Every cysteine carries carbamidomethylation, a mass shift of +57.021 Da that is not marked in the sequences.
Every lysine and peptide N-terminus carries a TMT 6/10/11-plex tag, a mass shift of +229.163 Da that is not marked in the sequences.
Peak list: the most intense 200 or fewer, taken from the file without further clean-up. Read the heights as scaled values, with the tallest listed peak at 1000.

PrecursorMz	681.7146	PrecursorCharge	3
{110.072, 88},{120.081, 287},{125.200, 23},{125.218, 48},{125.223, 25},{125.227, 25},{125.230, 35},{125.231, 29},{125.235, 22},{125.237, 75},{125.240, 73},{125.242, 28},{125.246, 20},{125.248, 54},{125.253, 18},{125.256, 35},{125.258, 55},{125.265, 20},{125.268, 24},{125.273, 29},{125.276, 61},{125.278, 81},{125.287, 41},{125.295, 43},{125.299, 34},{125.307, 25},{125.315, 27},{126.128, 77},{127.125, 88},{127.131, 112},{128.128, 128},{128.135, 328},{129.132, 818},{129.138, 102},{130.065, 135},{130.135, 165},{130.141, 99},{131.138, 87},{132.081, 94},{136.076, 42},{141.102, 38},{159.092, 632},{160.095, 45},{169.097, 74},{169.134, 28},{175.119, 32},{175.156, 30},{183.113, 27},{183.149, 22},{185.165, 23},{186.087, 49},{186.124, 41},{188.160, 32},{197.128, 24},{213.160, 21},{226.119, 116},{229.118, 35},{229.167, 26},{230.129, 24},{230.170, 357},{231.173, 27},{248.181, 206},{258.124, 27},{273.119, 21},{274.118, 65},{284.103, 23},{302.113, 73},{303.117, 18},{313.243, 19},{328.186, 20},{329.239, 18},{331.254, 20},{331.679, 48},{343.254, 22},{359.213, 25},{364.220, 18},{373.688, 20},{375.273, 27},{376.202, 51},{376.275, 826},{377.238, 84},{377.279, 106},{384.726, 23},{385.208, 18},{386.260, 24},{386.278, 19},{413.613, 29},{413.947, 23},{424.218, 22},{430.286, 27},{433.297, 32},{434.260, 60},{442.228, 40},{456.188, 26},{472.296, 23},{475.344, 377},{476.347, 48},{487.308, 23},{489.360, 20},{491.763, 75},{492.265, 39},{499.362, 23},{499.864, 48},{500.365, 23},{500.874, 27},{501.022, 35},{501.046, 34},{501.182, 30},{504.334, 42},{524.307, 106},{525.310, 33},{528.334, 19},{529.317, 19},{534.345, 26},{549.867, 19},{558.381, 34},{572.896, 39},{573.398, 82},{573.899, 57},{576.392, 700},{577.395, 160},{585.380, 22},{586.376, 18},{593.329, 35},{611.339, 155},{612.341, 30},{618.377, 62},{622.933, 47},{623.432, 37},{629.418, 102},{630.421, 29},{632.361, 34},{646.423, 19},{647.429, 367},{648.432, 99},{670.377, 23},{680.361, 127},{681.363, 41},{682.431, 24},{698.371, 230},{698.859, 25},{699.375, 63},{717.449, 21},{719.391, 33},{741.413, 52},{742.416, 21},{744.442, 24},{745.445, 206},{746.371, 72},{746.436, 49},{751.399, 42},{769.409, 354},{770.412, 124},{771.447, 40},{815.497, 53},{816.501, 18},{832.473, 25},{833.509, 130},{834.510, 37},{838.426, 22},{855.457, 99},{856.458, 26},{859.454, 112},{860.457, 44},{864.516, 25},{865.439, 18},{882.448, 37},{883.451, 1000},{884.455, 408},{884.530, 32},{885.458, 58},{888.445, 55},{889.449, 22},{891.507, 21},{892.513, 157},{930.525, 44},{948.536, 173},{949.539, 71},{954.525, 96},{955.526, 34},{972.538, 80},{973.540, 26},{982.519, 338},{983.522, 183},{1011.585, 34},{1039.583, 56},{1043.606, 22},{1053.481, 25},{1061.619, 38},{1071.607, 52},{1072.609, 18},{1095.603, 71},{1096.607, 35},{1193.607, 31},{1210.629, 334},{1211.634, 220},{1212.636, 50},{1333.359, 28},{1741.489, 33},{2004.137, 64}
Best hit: FFSSANVIDWATVK (0.99)
Modifications: only the fixed ones
Chemical formula: C91[13C]8H149N19[15N]2O25
Mass error: -1.1 ppm
Explained intensity: 69%
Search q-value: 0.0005
Annotated peaks:
376.275: y1
475.344: y2
576.392: y3
647.429: y4
833.509: y5
948.536: y6
1061.619: y7
377.238: b1
524.307: b2
611.339: b3
698.371: b4
769.409: b5
883.451: b6
982.519: b7
1095.603: b8
1210.629: b9
558.381: y3-H2O
629.418: y4-H2O
815.497: y5-H2O
930.525: y6-H2O
1043.606: y7-H2O
593.329: b3-H2O
751.399: b5-H2O
865.439: b6-H2O
1193.607: b9-NH3
670.377: a4
741.413: a5
855.457: a6
954.525: a7
185.165: int(VI-CO)
186.087: int(AN)
213.160: int(VI)
229.118: int(ID)
230.129: int(WA-CO)
258.124: int(WA)
273.119: int(SAN)
274.118: int(DW-CO)
302.113: int(DW)
328.186: int(VID)
442.228: int(NVID)
120.081: imm F
159.092: imm W
230.170: cleaved tag
126.128: reporter
127.125: reporter
127.131: reporter
128.128: reporter
128.135: reporter
129.132: reporter
129.138: reporter
130.135: reporter
130.141: reporter
131.138: reporter
160.095: imm W M+1
231.173: cleaved tag M+1
303.117: int(DW) M+1
377.279: y1 M+1
476.347: y2 M+1
525.310: b2 M+1
577.395: y3 M+1
612.341: b3 M+1
630.421: y4-H2O M+1
648.432: y4 M+1
699.375: b4 M+1
742.416: a5 M+1
770.412: b5 M+1
816.501: y5-H2O M+1
834.510: y5 M+1
856.458: a6 M+1
884.455: b6 M+1
885.458: b6 M+2
949.539: y6 M+1
955.526: a7 M+1
983.522: b7 M+1
1096.607: b8 M+1
1211.634: b9 M+1
1212.636: b9 M+2

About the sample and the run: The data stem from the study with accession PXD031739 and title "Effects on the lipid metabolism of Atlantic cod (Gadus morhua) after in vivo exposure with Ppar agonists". Organism: Gadus morhua. The sample: material: liver. For digestion, trypsin was used. The measurements used Q Exactive as the mass spectrometer and HCD for fragmentation.